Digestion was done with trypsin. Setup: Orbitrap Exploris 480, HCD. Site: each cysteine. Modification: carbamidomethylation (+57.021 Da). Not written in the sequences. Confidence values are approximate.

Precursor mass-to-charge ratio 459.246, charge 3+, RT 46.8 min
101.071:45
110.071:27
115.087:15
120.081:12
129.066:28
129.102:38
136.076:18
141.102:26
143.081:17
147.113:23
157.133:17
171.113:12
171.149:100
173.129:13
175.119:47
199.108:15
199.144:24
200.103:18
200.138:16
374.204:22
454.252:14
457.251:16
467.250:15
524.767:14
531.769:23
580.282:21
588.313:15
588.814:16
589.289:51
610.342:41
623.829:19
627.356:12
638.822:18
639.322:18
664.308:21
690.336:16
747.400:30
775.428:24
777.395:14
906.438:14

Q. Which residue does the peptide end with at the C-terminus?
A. It is arginine (R).

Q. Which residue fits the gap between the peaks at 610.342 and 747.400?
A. Measured gap 137.058 versus residue mass 137.059: a match to histidine (H).

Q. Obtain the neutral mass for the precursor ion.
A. 1374.716 Da, i.e. (m/z − 1.00728) × 3.

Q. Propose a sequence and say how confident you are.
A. VVEDSVHGVHAAR (high, 90%)

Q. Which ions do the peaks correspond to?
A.
171.149,a2
589.289,y11(2+)
175.119,y1
610.342,y6
747.400,y7
110.071,Imm-H
199.144,b2
374.204,y7(2+)
580.282,y11-H2O(2+)
639.322,y12(2+) M+1
638.822,y12(2+)
143.081,int(AA)
115.087,int(AA-CO)
467.250,y9(2+)
524.767,y10(2+)
454.252,y4

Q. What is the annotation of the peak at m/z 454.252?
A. Peak at m/z 454.252, assigned y4: the last 4 residues (HAAR), charge 1+.

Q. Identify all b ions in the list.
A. b2.

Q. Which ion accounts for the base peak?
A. m/z 171.149, ion a2, the first 2 residues (VV), charge 1+, minus CO.

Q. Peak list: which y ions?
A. y1, y4, y6, y7, y9, y10, y11 and y12.